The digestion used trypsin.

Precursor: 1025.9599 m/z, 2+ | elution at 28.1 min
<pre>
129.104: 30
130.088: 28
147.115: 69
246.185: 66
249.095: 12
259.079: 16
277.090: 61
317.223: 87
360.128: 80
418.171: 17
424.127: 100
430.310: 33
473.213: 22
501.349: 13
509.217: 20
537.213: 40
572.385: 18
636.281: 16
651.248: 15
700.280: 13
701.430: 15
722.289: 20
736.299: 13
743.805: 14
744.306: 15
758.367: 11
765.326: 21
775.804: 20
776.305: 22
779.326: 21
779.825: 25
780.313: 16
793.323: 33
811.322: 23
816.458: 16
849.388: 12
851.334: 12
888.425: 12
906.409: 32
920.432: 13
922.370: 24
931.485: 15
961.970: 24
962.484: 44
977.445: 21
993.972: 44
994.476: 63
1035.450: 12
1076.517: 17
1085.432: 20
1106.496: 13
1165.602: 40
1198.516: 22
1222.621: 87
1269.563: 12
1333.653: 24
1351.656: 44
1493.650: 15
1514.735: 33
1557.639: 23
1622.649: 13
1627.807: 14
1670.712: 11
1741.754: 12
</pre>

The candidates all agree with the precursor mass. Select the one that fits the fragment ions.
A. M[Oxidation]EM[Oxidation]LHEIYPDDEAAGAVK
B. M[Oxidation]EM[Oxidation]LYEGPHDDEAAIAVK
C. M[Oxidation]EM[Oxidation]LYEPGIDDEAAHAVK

B, that is, M[Oxidation]EM[Oxidation]LYEGPHDDEAAIAVK. The b and y ions that match come to 8 for A, 19 for B and 11 for C.

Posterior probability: 99%
Marked peaks:
424.13 b3
1222.62 y12
317.22 y3
360.13 b3-CH4SO
147.12 y1
246.19 y2
994.48 precursor-CH4SO++ 13C
277.09 b2
993.97 precursor-CH4SO++
537.21 b4
1165.60 y11
1514.74 y14
430.31 y4
129.10 y1-H2O
130.09 y1-NH3
1333.65 y13-H2O
811.32 b14++
1557.64 b14-CH4SO
473.21 b4-CH4SO
776.31 b13++ 13C
765.33 b6-CH4SO
509.22 a4
775.80 b13++
572.39 y6
636.28 b5-CH4SO
816.46 y8
259.08 b2-H2O
701.43 y7
931.49 y9
1627.81 y15
700.28 b5
501.35 y5
1741.75 b16-CH4SO
249.10 a2